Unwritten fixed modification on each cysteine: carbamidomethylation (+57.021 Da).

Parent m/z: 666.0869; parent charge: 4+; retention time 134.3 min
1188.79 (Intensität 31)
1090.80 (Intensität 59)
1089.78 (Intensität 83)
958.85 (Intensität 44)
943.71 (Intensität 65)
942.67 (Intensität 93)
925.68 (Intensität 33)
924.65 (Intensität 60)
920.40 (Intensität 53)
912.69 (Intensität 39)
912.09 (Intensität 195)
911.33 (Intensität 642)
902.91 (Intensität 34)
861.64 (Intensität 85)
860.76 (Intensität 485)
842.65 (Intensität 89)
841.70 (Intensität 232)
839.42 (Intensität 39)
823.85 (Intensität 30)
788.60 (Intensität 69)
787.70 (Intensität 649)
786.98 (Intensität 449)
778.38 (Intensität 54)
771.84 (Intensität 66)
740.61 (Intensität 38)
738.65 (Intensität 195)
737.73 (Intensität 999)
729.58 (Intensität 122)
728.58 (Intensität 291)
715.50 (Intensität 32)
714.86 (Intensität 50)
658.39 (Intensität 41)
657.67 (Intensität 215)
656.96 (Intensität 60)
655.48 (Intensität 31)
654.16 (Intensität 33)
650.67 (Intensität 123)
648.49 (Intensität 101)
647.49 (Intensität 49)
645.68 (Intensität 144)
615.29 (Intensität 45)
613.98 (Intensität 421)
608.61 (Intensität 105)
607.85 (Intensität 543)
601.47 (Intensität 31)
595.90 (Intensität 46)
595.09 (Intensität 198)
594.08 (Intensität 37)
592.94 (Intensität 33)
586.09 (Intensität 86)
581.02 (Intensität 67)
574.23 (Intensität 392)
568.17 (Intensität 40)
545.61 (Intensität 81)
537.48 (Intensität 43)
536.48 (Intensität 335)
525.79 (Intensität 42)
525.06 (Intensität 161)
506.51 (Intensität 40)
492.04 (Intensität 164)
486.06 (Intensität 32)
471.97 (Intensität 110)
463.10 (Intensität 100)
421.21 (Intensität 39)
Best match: no peptide assigned

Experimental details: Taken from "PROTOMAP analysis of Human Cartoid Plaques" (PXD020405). The analysed material came from Homo sapiens. Recorded for this sample: material: carotid atherosclerotic plaque tissue; clinical group: carotid atherosclerosis; method: SDS-PAGE in-gel tryptic digest, label-free LC-MS/MS; fraction: gel band 2. The digesting enzyme was trypsin. The fragments were produced by CID. Fragment tolerance: 0.5 m/z.